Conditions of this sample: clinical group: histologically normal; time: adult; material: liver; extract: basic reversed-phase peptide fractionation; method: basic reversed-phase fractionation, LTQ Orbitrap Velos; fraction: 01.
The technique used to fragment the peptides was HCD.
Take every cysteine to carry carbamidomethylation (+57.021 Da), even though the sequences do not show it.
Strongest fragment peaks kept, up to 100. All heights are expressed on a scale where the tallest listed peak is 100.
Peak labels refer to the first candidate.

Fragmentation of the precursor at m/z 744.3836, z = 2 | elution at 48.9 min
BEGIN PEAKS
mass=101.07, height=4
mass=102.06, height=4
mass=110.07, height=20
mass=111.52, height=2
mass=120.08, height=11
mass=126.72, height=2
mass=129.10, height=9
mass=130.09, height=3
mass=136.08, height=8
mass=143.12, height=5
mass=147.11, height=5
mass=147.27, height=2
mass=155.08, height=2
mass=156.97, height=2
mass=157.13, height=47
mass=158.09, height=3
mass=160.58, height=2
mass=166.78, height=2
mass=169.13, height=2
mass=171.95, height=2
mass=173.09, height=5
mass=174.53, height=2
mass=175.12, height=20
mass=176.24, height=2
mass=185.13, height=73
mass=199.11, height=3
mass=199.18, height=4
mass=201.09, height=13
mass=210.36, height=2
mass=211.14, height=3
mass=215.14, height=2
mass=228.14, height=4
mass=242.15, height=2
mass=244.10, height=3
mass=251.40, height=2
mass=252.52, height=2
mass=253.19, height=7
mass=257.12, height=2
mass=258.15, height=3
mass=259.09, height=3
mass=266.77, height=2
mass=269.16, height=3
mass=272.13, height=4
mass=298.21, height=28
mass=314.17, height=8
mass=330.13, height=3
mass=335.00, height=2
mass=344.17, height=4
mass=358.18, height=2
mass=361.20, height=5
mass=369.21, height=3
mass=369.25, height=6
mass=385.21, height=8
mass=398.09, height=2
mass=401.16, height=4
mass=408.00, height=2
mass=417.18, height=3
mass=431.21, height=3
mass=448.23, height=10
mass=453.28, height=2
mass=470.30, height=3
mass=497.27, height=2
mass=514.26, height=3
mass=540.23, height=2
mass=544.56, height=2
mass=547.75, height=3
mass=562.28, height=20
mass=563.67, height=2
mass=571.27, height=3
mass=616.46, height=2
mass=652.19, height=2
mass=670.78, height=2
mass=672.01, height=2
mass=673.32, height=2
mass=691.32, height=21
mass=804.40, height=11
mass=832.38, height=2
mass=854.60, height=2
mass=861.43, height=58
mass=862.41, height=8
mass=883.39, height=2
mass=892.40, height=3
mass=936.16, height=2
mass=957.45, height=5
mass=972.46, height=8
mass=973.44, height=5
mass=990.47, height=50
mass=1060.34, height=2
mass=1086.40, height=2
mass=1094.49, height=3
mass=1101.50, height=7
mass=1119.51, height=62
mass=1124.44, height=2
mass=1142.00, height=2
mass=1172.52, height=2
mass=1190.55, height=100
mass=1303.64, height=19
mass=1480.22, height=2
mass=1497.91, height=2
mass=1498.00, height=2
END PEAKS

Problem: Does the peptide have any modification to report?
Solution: Yes. To be listed: deamidation on Q6.

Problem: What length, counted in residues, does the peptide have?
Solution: Its length is 13 residues.

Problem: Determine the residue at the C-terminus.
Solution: Residue: arginine (R).

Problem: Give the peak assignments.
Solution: 175.12: y1 | 361.20: y2 | 448.23: y3 | 562.28: y4 | 691.32: y5 | 804.40: y6 | 861.43: y7 | 990.47: y8 | 1119.51: y9 | 1190.55: y10 | 1303.64: y11 | 185.13: b2 | 298.21: b3 | 369.25: b4 | 158.09: y1-NH3 | 344.17: y2-NH3 | 431.21: y3-NH3 | 972.46: y8-H2O | 973.44: y8-NH3 | 1101.50: y9-H2O | 157.13: a2 | 173.09: AE-CO internal | 201.09: AE internal | 244.10: EN internal | 259.09: EQ(+0.98) internal | 314.17: IAE internal | 330.13: AEQ(+0.98) internal | 102.06: Imm-E

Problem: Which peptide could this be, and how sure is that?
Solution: ALIAEQ(+0.98)GLENSWR 99%

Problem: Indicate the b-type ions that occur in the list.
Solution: b2, b3 and b4.

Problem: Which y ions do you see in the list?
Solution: y1, y2, y3, y4, y5, y6, y7, y8, y9, y10 and y11.

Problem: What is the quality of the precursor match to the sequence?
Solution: The calculated m/z comes out at 744.3781, for an error of +7.4 ppm.

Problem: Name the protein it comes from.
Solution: Alanine--glyoxylate aminotransferase (AGXT, P21549), residues 277 to 289.